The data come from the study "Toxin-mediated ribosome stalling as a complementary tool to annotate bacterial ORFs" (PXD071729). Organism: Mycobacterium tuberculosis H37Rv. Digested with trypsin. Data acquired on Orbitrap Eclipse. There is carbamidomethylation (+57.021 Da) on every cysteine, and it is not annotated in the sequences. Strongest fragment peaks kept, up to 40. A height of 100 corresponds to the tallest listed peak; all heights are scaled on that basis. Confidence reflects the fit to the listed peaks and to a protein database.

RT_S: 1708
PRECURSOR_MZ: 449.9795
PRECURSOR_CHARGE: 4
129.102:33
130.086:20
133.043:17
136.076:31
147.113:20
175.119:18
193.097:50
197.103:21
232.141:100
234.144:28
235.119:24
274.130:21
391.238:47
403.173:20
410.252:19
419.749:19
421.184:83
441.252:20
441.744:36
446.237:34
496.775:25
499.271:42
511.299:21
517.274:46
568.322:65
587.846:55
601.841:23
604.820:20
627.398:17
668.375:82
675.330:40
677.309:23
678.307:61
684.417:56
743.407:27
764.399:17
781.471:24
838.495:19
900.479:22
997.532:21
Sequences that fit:
1. HPGEPAGGPPPKPTAGDSK (confidence 90%)
Molecular formula: C78H121N23O26; Error: +2.0 ppm; Cleavages seen: 8 of 18; From protein: Translation initiation factor IF-3 (infC, P9WKJ9); Residues whose order the peaks leave open: H1-P2, G3-E4, P5-A6, G7-P9, P11-K12, P13-D17
Ions assigned: 147.113 (y1), 234.144 (y2), 675.330 (y7), 900.479 (y9), 997.532 (y10), 499.271 (y10++), 604.820 (y13++), 235.119 (b2), 421.184 (b4), 129.102 (y1-H2O), 130.086 (y1-NH3), 274.130 (b3-H2O), 403.173 (b4-H2O)
Probable second peptide in the scan: GRPVTGPGNRPLK, 3+, precursor 450.27. Ions: 410.252 (b4), 511.299 (b5), 568.322 (b6), 627.398 (y5), 684.417 (y6), 781.471 (y7), 838.495 (y8)